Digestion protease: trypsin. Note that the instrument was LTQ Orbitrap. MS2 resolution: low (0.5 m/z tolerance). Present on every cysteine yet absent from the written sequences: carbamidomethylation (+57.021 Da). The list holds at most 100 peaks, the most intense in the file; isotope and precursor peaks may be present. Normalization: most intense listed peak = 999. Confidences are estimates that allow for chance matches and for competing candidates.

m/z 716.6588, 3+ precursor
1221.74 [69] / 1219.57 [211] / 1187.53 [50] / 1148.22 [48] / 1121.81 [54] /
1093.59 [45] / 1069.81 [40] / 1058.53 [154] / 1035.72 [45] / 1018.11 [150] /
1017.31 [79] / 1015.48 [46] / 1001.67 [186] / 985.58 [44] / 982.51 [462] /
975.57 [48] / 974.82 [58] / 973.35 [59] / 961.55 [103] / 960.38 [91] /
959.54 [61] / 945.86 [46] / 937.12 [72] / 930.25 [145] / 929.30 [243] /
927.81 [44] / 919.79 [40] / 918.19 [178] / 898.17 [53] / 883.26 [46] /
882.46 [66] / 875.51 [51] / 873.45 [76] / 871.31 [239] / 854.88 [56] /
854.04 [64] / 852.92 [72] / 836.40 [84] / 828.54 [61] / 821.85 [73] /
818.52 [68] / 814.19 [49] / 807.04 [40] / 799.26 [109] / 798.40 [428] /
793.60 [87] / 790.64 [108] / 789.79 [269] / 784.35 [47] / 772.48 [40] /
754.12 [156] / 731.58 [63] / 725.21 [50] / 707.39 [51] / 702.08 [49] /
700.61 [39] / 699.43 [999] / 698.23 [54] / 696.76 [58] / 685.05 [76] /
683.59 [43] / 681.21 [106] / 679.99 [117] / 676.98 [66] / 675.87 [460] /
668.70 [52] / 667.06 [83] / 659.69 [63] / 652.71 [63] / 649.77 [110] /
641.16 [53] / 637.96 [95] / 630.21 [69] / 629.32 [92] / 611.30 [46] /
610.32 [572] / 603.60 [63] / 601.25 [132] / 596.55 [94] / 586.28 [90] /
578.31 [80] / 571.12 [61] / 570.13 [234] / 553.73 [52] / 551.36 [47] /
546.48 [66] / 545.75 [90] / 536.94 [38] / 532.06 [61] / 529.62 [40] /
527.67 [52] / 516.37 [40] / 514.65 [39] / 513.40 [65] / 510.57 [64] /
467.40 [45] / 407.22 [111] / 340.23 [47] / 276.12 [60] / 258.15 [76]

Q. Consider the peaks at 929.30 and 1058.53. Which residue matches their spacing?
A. That is a gap of 129.23, so it matches glutamate (E) (residue mass 129.04).

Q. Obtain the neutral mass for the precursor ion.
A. By the relation M = (m/z − 1.00728) × 3, M is 2146.955 Da.

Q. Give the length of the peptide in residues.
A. 17 residues.

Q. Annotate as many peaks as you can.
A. 276.12: y2 +EK | 407.22: y3 +M | 570.13: y4 +Y | 699.43: y5 +E | 929.30: y7 +MV | 1058.53: y8 +E | 1187.53: y9 +E | 754.12: y11^2 +RY | 818.52: y12^2 +E | 918.19: y14^2 +QA | 982.51: y15^2 +E | 1018.11: y16^2 +A | 513.40: b5 | 961.55: b8 +ERY | 545.75: b9^2 +E | 1219.57: b10 +E | 610.32: b10^2 | 789.79: b13^2 +MVE | 871.31: b14^2 +Y | 1001.67: b16^2 +ME | 601.25: b10-H2O^2 | 667.06: b11-H2O^2 or y10-H2O^2 | 675.87: y10^2 or b11^2 | 798.40: y6 or b7 | 571.12: y4 M+1 | 700.61: y5 M+1 | 930.25: y7 M+1

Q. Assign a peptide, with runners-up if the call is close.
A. LAEQAERYEEMVEYMEK [0.98]

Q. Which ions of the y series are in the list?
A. y2, y3, y4, y5, y7, y8, y9, y11, y12, y14, y15 and y16.

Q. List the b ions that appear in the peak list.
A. b5, b8, b9, b10, b13, b14 and b16.

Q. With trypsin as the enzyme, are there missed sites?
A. 1, after R7.